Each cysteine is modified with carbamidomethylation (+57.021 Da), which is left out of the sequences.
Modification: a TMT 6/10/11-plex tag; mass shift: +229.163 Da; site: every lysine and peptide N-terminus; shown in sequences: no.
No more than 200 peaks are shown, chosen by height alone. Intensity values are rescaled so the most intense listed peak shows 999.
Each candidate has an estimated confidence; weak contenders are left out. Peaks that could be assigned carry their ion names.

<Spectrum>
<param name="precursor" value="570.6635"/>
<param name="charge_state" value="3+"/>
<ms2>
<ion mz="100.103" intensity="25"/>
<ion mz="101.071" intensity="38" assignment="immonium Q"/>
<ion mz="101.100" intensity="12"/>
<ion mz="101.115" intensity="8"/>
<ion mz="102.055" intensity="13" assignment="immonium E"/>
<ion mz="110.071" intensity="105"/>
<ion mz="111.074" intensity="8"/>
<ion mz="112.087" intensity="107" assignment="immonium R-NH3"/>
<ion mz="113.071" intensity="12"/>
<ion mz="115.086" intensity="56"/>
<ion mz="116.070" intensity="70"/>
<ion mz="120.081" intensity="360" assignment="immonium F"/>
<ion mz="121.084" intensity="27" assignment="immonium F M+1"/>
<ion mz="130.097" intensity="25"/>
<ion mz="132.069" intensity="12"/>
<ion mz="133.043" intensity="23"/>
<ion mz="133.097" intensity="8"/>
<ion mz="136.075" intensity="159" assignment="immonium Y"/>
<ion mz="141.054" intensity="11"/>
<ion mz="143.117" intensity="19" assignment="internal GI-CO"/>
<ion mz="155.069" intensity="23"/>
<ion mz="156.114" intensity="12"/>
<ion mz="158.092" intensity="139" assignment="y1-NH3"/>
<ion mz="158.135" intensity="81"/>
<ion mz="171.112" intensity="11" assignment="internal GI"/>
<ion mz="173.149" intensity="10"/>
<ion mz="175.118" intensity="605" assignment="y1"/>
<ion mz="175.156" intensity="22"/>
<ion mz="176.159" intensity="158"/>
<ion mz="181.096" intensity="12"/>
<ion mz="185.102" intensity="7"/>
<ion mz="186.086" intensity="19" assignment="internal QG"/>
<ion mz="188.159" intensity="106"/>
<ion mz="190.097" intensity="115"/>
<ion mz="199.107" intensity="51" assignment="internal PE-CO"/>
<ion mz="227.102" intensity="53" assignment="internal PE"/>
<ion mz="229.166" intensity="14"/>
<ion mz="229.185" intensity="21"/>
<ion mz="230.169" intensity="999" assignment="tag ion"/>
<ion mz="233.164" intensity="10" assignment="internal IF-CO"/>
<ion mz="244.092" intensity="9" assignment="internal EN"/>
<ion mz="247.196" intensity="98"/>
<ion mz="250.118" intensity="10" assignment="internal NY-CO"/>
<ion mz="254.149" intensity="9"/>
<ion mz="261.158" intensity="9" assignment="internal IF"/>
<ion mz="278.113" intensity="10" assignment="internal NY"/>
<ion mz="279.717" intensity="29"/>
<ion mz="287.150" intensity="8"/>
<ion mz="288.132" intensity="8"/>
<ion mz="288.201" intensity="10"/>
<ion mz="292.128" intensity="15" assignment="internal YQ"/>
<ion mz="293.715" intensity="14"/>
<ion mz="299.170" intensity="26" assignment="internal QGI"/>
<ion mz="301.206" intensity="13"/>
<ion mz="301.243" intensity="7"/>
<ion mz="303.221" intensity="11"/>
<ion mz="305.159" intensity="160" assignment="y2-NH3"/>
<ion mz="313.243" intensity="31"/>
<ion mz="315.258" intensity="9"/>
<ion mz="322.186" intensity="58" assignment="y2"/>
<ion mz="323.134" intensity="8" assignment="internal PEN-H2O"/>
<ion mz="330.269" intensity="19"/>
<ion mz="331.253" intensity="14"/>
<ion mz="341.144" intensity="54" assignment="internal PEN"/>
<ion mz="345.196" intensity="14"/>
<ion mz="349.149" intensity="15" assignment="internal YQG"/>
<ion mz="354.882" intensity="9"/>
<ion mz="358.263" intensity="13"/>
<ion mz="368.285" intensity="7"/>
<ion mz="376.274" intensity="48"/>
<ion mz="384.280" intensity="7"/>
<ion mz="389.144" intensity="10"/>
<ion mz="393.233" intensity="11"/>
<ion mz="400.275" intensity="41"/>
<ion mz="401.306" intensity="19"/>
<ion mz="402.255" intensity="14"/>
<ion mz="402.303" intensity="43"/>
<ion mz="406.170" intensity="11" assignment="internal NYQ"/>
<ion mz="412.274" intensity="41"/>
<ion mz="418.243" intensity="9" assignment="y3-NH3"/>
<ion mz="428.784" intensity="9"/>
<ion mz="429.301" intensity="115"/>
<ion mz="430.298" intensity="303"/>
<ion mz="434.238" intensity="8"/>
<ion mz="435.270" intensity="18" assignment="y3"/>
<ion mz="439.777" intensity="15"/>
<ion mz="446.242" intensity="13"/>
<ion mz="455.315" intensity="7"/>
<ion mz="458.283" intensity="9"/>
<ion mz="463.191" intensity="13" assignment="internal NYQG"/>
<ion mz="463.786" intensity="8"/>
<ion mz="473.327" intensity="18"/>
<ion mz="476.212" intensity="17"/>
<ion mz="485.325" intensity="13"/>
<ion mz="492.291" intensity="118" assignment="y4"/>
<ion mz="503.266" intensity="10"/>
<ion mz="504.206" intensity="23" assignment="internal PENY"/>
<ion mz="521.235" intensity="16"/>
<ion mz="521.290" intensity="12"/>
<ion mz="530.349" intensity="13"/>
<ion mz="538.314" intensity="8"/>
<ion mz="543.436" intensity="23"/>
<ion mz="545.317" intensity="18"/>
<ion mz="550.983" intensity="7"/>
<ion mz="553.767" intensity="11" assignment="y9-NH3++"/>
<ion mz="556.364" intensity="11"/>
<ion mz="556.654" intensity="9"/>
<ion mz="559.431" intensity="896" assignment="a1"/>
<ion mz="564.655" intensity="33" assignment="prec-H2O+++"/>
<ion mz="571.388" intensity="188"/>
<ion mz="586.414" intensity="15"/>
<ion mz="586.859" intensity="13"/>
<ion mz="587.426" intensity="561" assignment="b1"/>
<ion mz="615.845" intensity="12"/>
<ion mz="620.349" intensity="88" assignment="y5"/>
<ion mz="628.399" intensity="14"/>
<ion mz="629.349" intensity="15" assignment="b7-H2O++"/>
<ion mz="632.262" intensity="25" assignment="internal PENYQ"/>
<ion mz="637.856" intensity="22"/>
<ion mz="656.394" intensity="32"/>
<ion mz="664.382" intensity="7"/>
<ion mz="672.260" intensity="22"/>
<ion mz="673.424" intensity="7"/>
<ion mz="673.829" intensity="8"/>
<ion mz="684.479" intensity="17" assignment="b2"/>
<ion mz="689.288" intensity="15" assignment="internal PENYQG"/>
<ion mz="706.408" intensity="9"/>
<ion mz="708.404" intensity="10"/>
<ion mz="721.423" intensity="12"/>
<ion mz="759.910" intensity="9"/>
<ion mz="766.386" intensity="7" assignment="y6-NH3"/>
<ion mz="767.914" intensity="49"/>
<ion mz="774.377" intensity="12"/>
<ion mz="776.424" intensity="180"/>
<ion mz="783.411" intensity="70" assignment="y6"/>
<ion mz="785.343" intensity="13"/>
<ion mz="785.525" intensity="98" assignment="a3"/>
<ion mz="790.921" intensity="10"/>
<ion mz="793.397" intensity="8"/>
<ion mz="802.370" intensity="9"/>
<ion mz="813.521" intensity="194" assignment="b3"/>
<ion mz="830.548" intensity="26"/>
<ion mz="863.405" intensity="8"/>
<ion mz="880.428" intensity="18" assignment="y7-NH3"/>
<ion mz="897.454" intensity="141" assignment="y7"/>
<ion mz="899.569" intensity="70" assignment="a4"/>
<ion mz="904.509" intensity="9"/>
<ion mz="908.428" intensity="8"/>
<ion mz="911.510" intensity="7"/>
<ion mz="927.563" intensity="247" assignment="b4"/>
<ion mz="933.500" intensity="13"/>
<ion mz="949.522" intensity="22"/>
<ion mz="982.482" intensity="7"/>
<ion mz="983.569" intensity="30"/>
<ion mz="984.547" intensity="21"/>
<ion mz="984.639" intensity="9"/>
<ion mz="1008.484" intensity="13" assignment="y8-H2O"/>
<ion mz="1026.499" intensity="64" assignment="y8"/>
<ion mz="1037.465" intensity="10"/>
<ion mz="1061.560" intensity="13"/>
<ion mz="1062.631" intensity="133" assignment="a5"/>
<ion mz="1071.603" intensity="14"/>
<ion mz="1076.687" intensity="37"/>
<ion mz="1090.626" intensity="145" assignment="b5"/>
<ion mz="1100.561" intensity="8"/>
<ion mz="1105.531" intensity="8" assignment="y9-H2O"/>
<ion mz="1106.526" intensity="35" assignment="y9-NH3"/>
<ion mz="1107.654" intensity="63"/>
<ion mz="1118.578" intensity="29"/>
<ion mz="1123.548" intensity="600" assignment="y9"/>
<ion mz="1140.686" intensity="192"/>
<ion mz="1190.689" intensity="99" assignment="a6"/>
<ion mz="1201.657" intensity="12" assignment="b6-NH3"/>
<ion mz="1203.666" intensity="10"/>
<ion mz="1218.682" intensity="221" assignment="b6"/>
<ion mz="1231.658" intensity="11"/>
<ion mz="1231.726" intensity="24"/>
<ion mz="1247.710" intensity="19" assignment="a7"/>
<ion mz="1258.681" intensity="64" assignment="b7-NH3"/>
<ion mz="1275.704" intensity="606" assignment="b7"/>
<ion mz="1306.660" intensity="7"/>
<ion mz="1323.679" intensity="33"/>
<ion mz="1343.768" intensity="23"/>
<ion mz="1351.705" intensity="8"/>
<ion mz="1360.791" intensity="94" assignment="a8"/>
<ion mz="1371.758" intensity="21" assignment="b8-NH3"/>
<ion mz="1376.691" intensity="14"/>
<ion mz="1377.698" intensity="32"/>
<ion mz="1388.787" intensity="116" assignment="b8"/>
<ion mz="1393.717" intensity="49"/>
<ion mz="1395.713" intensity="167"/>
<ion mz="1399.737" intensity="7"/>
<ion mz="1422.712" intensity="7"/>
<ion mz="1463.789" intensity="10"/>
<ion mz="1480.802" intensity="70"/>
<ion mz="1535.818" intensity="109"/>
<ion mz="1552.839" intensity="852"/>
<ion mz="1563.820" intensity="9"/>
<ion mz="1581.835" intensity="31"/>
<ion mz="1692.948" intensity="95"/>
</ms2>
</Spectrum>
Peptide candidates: {"KPENYQGIFR": "very strong, 99%"}
Modified residues: only the fixed ones
Calculated monoisotopic mass: 1708.9666 Da
Precursor mass error: +1.2 ppm
Bond coverage: 9 of 9
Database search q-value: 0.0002
Protein match: Calpain-6 (NEMVEDRAFT_v1g191580, A7SN59)
Taxon: Nematostella vectensis
Observed mass: 1708.969 Da

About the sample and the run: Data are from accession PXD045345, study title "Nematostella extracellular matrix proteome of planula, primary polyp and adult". Taxon: Nematostella vectensis. The sample: material: decellularized mesoglea (extracellular matrix). Enzyme: trypsin. The measurements were made on Q Exactive.